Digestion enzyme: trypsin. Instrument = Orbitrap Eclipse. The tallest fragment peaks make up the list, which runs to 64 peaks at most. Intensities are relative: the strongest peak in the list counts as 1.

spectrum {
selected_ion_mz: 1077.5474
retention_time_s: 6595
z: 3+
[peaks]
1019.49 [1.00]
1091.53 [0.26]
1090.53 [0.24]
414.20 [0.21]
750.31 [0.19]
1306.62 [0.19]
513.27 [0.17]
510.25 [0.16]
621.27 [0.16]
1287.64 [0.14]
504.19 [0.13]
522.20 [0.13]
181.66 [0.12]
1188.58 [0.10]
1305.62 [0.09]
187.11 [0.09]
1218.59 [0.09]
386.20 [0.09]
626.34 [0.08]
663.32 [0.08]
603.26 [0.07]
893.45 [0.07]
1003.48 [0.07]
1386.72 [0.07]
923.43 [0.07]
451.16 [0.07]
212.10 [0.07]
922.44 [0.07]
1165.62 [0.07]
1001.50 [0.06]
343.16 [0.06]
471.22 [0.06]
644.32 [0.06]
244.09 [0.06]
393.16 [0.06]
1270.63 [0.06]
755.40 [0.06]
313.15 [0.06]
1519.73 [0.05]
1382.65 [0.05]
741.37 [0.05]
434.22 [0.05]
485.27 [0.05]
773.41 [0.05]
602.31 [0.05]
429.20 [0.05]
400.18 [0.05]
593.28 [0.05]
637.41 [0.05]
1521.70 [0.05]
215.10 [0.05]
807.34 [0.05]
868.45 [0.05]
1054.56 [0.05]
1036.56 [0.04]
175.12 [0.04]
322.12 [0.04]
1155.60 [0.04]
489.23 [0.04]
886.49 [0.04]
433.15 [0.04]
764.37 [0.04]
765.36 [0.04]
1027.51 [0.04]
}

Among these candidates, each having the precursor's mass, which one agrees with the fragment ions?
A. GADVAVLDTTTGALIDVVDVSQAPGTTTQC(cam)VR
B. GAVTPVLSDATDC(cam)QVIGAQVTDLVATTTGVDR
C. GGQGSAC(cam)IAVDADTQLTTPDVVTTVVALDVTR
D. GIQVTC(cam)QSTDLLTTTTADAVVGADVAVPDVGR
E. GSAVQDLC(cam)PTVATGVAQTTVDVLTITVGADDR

Option A.

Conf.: 99%
Assigned peaks: y1+ 175.12, y3+ 434.22, y5+ 663.32, y6+ 764.37, y8+ 922.44, y9+ 1019.49, y9++ 510.25, y10+ 1090.53, y11+ 1218.59, y12+ 1305.62, y14+ 1519.73, b3+ 244.09, b4+ 343.16, b5+ 414.20, b6+ 513.27, b7+ 626.34, b8+ 741.37, y9-H2O+ 1001.50, a5+ 386.20, a6+ 485.27, int(VS) 187.11, int(DV) 215.10, int(DVVD) 429.20, y10+ 13C 1091.53